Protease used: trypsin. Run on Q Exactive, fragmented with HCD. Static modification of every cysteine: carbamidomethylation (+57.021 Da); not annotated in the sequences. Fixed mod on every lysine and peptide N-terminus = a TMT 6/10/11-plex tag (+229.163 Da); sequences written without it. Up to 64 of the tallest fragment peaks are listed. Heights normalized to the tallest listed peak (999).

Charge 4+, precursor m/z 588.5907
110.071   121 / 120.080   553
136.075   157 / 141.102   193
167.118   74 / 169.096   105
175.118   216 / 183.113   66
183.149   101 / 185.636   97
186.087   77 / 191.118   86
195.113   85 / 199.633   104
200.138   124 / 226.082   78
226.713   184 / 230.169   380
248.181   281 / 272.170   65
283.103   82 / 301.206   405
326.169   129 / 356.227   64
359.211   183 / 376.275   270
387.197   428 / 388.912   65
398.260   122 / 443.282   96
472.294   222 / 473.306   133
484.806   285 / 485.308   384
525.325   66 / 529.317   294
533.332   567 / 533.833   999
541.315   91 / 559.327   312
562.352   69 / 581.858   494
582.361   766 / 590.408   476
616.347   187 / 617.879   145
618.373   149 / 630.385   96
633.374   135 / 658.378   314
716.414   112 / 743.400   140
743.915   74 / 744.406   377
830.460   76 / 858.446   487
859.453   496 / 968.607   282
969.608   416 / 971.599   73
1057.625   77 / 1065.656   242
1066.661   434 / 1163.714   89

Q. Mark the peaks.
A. 175.118 (y(1)); 272.170 (y(2)); 968.607 (y(6)); 484.806 (y(6)^2+); 1065.656 (y(7)); 533.332 (y(7)^2+); 581.858 (y(8)^2+); 359.211 (b(1)); 472.294 (b(2)); 559.327 (b(3)); 616.347 (b(4)); 744.406 (b(5)); 858.446 (b(6)); 541.315 (b(3)-18); 716.414 (a(5)); 830.460 (a(6)); 120.080 (F immonium); 230.169 (intact tag); 859.453 (b(6) M+1)

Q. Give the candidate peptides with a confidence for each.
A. EISGQNIFAPPPEIKPR
Conf.: confident
Other candidates: nothing close

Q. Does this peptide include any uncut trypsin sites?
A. None were missed.

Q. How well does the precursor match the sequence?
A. Against the calculated m/z of 588.5926, the error is -3.3 ppm.

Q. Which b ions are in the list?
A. b1, b2, b3, b4, b5 and b6.

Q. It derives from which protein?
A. N-lysine methyltransferase (At1g78150, F4IA48), residues 185 to 201 (shared; other genes: 1).